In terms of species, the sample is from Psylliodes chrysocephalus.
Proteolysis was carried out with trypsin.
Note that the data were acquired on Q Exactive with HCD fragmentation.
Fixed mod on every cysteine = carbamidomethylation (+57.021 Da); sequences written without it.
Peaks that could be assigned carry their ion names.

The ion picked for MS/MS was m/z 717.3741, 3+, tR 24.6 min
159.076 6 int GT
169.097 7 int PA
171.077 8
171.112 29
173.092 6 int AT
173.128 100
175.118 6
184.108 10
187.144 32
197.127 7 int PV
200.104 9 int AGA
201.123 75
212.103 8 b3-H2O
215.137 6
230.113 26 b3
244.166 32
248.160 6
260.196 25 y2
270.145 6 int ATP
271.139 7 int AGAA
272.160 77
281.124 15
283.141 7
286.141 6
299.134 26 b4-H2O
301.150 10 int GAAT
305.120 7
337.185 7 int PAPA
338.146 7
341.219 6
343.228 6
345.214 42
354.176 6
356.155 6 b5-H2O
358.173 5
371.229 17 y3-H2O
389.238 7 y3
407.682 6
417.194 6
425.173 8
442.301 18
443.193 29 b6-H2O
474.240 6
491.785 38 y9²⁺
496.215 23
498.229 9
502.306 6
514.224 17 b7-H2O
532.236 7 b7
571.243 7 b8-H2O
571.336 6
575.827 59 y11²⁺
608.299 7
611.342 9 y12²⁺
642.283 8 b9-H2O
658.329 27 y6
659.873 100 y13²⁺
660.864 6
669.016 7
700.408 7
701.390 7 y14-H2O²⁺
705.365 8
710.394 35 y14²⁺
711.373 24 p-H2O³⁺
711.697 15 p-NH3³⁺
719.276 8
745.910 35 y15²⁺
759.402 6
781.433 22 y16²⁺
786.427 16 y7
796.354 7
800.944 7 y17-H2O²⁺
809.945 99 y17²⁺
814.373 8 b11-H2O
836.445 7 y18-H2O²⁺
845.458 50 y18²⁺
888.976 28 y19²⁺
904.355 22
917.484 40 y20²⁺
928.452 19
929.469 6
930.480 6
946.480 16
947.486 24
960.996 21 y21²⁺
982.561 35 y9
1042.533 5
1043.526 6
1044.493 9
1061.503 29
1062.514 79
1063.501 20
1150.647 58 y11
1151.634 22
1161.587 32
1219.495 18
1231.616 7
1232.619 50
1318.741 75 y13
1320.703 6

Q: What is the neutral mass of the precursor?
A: 2149.100 Da, obtained as 3 × (m/z − 1.00728).

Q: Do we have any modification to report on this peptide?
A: No reportable modification.

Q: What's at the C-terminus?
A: K (lysine).

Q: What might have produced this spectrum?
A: AGTSGSAGAATPAPAPVKGPDELK
ID confidence: almost certain

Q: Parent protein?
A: RRM domain-containing protein (PSYICH_LOCUS1090, A0A9P0G2U8), residues 106 to 129.